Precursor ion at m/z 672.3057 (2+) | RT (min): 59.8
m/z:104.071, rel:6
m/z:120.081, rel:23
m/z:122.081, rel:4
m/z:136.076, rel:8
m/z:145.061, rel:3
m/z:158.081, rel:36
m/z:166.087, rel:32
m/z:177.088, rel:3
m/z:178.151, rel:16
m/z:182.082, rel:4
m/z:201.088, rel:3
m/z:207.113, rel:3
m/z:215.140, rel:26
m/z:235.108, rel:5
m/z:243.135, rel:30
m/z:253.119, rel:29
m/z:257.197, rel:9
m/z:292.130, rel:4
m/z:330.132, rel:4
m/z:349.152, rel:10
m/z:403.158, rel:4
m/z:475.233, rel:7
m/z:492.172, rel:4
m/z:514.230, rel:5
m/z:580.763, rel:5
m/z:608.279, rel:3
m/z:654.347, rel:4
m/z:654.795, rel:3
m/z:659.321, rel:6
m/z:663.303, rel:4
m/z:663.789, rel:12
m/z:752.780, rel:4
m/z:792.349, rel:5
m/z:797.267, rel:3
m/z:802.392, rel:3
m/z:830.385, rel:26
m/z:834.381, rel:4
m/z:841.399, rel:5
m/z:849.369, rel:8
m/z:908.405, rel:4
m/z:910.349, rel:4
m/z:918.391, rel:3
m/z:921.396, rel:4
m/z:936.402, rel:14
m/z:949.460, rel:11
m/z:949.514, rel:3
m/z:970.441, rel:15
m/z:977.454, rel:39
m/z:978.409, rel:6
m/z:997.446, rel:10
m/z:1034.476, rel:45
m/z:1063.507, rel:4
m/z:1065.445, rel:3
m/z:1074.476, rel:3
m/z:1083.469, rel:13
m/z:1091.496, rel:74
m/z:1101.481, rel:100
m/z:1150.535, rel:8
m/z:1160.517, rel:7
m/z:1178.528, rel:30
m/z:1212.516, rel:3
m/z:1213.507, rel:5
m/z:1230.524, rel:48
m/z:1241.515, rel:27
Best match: IEMERGNFGGSF (confidence 99%)
Mods: none | Precursor error: -0.5 ppm | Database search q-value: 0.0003 | Protein's organism: Homo sapiens | Residues the ladder does not order: G6-N7
Annotation: 1101.481 -> y10, 1091.496 -> b10, 1230.524 -> y11, 1034.476 -> b9, 977.454 -> b8, 166.087 -> y1, 1178.528 -> b11, 243.135 -> b2, 253.119 -> y2, 215.140 -> a2, 830.385 -> b7, 120.081 -> Imm-F, 970.441 -> y9, 1083.469 -> y10-H2O, 663.789 -> p-NH3 2+, 949.460 -> a8, 349.152 -> y4-H2O, 1150.535 -> a11, 1160.517 -> b11-H2O, 659.321 -> b5, 514.230 -> y5, 1213.507 -> y11-NH3, 580.763 -> b11-H2O 2+, 841.399 -> y8, 235.108 -> y2-H2O, 1063.507 -> a10, 663.303 -> p-H2O 2+, 292.130 -> y3-H2O, 1074.476 -> b10-NH3, 802.392 -> a7, 1212.516 -> y11-H2O, 145.061 -> GS internal

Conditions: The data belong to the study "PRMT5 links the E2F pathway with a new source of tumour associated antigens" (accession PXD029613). Derived from Homo sapiens. Recorded for this sample: strain: HCT116; material: colon cancer cells. Proteolytic digestion was not part of the sample preparation. Analysis was carried out on Orbitrap Fusion Lumos.